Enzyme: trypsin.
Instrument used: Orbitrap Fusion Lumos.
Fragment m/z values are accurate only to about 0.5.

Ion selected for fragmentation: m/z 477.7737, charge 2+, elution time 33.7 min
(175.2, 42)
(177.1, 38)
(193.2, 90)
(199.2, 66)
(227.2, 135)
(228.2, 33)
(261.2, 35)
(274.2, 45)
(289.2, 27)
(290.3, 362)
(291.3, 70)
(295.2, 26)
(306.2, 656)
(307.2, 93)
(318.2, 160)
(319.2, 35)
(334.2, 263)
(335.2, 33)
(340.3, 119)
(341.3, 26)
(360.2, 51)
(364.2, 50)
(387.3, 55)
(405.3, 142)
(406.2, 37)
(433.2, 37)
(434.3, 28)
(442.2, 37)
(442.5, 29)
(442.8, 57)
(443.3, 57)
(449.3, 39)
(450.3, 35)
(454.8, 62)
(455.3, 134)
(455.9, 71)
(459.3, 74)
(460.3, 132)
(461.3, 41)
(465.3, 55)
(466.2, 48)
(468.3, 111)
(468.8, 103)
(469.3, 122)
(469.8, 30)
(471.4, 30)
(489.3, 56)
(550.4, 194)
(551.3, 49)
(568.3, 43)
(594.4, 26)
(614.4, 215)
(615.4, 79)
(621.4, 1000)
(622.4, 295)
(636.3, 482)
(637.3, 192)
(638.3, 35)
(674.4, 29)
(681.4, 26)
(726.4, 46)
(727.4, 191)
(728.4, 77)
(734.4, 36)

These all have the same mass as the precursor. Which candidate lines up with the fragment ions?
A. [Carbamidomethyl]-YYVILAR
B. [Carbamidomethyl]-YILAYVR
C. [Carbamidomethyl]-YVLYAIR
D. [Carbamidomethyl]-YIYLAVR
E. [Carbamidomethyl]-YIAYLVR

E
Ion matches (b and y): 2 for A, 6 for B, 5 for C, 6 for D and 10 for E.

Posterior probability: 85%
Fragment annotation: 175.2 y1; 193.2 a1; 274.2 y2; 306.2 a2; 334.2 b2; 405.3 b3; 406.2 b3 13C; 468.8 precursor-H2O^2; 550.4 y4; 551.3 y4 13C; 568.3 b4; 621.4 y5; 622.4 y5 13C; 681.4 b5; 734.4 y6